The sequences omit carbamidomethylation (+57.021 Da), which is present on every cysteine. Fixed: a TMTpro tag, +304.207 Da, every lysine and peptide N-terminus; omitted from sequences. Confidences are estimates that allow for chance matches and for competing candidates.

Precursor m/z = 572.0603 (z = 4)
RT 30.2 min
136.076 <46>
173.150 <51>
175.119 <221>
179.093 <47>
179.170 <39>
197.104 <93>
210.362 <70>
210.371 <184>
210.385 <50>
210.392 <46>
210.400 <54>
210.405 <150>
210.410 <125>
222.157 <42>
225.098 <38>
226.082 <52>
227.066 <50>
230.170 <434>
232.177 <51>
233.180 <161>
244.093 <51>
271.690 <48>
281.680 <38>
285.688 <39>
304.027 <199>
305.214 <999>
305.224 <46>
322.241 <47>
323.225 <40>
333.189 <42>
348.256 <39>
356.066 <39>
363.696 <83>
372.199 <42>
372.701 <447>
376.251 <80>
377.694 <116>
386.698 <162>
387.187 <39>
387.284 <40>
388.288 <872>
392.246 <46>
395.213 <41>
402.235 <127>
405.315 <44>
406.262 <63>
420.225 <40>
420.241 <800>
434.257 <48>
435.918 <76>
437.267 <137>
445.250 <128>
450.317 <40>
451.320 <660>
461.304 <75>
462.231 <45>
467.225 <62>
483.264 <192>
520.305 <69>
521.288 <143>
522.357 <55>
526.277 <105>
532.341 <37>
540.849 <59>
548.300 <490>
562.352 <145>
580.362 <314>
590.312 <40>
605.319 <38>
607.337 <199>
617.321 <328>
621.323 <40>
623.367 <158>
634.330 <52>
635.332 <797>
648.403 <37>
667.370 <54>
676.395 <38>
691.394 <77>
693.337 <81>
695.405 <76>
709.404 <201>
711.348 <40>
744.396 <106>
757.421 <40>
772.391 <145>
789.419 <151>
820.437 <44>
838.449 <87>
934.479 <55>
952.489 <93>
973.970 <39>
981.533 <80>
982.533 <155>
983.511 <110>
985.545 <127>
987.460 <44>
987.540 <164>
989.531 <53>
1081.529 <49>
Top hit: DQSHKENEEEK - almost certain, 99%
Modifications: only the fixed ones
Mass error: +0.2 ppm
Share of listed intensity explained: 52%
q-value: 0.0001
Protein's organism: Rattus norvegicus
Neutral mass: 2284.212 Da
Fragment annotation: 197.104 (SH-CO internal); 225.098 (SH internal); 226.082 (EN-H2O internal); 244.093 (EN internal); 281.680 (y2-H2O++); 305.214 (whole tag); 377.694 (b4-H2O++); 386.698 (b4++); 392.246 (a1); 402.235 (b5+++); 420.241 (b1); 445.250 (b6+++); 451.320 (y1); 483.264 (b7+++); 520.305 (a2); 526.277 (b8+++); 548.300 (b2); 562.352 (y2-H2O); 580.362 (y2); 607.337 (a3); 617.321 (b3-H2O); 635.332 (b3); 667.370 (b6++); 676.395 (KEN internal); 691.394 (y3-H2O); 709.404 (y3); 744.396 (a4); 757.421 (y7++); 772.391 (b4); 820.437 (y4-H2O); 838.449 (y4); 934.479 (y5-H2O); 952.489 (y5); 1081.529 (y6)

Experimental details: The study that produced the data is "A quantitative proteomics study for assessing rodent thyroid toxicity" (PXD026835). This sample is of Rattus norvegicus origin. Sample details: strain: Wistar (RjHan:WI), male; material: liver; fraction: 2. Proteins were digested with trypsin. The fragmentation method was HCD, and the measurements were made on Q Exactive HF.